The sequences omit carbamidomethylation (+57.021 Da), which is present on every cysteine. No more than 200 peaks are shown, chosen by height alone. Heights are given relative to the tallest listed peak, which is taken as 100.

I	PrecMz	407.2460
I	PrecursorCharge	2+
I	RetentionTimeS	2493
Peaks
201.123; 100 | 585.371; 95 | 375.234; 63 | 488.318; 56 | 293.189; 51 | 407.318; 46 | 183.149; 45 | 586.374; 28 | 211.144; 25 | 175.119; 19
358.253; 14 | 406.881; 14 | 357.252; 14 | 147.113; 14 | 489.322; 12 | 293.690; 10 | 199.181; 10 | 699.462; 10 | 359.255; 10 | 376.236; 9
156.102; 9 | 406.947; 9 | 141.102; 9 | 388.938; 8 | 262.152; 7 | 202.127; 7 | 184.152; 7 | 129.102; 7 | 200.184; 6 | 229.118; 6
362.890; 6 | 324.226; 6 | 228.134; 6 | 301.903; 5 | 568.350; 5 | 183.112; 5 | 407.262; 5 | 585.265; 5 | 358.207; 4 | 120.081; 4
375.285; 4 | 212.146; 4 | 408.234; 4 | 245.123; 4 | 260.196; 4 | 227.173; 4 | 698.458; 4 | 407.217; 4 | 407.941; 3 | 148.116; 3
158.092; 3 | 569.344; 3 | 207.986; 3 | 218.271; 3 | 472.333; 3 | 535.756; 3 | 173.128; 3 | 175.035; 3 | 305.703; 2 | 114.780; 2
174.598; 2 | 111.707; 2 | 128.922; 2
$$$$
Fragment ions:
ion	m/z
y1	175.119
y2	262.152
y3	375.234
y4	488.318
y5	585.371
y5 2+	293.189
y6	698.458
b2	229.118
y1-NH3	158.092
y2-NH3	245.123
y3-NH3	358.207
y5-NH3	568.350
a2	201.123
internal IP-CO	183.149
internal LL-CO	199.181
internal IP	211.144
internal LL	227.173
internal IPL	324.226
internal IP-CO isotope	184.152
a2 isotope	202.127
internal IP isotope	212.146
y5 2+ isotope	293.690
y3 isotope	376.236
y4 isotope	489.322
y5 isotope	586.374
Proposed peptides:
1. DIPLLSR: 98%
Chemical formula: C36H64N10O11
Theoretical neutral mass: 812.4756 Da
Explained intensity: 69%
Bonds covered: 6 of 6
Precursor neutral mass: 812.477 Da
Order taken from the database: none

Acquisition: Digestion: trypsin. How were the spectra acquired? On Q Exactive, using HCD.